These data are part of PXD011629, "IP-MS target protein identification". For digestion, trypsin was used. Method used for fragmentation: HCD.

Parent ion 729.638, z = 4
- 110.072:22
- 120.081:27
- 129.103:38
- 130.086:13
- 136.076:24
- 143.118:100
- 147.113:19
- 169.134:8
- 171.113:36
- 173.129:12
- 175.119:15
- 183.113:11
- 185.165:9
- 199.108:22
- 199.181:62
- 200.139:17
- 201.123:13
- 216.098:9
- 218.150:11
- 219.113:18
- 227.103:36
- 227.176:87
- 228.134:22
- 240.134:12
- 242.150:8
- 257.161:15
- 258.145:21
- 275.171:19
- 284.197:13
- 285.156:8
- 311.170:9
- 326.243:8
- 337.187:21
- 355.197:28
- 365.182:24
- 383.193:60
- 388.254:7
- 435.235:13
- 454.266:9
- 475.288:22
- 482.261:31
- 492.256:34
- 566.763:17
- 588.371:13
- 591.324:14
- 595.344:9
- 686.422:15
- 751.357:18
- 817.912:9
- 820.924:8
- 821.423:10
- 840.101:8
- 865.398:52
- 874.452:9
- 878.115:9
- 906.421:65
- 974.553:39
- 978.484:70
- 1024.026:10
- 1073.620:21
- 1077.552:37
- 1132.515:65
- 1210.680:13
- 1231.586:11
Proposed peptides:
1. GLLNGASQKAEVIM[Oxidation]NYHVGETVLSLQK	0.99
Modified residues: oxidation on M14; Formula: C127H211N35O41S; Calculated mass: 2914.5222 Da; Matched intensity: 33%; Bonds covered: 14 of 26; Stretches of unproven order: G1-L2, G5-K9, A10-V12, M14-Y16, G19-V22
Explained peaks: 110.072 H immonium | 129.103 y1-H2O | 130.086 y1-NH3 | 136.076 Y immonium | 143.118 a2 | 147.113 y1 | 171.113 b2 | 216.098 internal GAS | 257.161 y2-H2O | 258.145 y2-NH3 | 275.171 y2 | 284.197 b3 | 285.156 internal LNG | 388.254 y3 | 475.288 y4 | 588.371 y5 | 817.912 y14++ | 840.101 y23+++ | 874.452 y15++ | 878.115 y24+++ | 974.553 y9 | 1024.026 y18++ | 1073.620 y10 | 1210.680 y11